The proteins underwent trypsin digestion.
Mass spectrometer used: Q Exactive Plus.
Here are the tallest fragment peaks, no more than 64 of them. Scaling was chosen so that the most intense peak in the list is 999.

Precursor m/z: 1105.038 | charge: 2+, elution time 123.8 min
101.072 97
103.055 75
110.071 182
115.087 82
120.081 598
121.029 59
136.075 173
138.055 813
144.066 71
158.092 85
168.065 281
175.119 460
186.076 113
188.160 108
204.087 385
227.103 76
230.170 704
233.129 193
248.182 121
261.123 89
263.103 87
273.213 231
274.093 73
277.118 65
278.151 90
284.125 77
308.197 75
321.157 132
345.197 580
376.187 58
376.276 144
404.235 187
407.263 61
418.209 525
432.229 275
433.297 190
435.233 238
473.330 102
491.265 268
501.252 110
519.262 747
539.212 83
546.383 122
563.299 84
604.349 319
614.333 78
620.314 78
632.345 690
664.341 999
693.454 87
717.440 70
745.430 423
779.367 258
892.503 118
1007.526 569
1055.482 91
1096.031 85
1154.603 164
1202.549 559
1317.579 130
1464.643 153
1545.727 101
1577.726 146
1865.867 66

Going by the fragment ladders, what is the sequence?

The precursor at m/z 1105.038, charge 2+, has a neutral mass of 2208.061 Da.

y ladder, starting at 19.018 for water plus a proton, read from the C-terminus:
y1 175.119: +156.101 = R
y3 435.233: +260.114 = perhaps L/I + M(+15.99), or P + Y (order unknown)
y4 563.299: +128.066 = Q
y5 664.341: +101.042 = T
y6 779.367: +115.026 = D
y8 1055.482: +276.115 = perhaps E + F (order unknown)
y9 1202.549: +147.067 = F
y10 1317.579: +115.030 = D
y11 1464.643: +147.064 = F
y12 1577.726: +113.083 = L/I
Remainder from the last y ion to MH+: 631.34 = a gap that this step does not resolve

The b-ion series, read from the N-terminus, with a start of 1.007 (one proton):
b1 345.197: +344.190 = D with the terminal +229.16
b2 432.229: +87.032 = S
b3 519.262: +87.033 = S
b4 632.345: +113.083 = L/I
b5 745.430: +113.085 = L/I
b6 892.503: +147.073 = F
b7 1007.526: +115.023 = D
b8 1154.603: +147.077 = F
b? 1545.727: +391.124 = a gap that this step does not resolve

Reading, N- to C-terminus: [+229.1629]-DSSLLFDF[276.115 Da]DTQ[260.114 Da]R (unresolved stretches are given as masses). Each L may be isoleucine.

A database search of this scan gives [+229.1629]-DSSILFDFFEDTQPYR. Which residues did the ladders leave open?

- FE: calculated 276.111, observed 276.115
- PY: calculated 260.116, observed 260.114
Whole peptide: calculated 2208.058 Da, measured 2208.061.

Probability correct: 0.99
Peak assignments: 175.12 is y1, 435.23 is y3, 563.30 is y4, 664.34 is y5, 779.37 is y6, 1055.48 is y8, 1202.55 is y9, 1317.58 is y10, 1464.64 is y11, 1577.73 is y12, 345.20 is b1, 432.23 is b2, 519.26 is b3, 632.35 is b4, 745.43 is b5, 892.50 is b6, 1007.53 is b7, 1154.60 is b8, 1545.73 is b11, 158.09 is y1-NH3, 321.16 is y2-NH3, 418.21 is y3-NH3, 501.25 is b3-H2O, 614.33 is b4-H2O, 404.24 is a2, 491.27 is a3, 604.35 is a4, 1096.03 is precursor-H2O^2+, 233.13 is int PY-CO, 261.12 is int PY, 263.10 is int FD, 277.12 is int FE, 376.19 is int LFD, 539.21 is int DFFE, 101.07 is immonium Q, 120.08 is immonium F, 136.08 is immonium Y, 230.17 is whole tag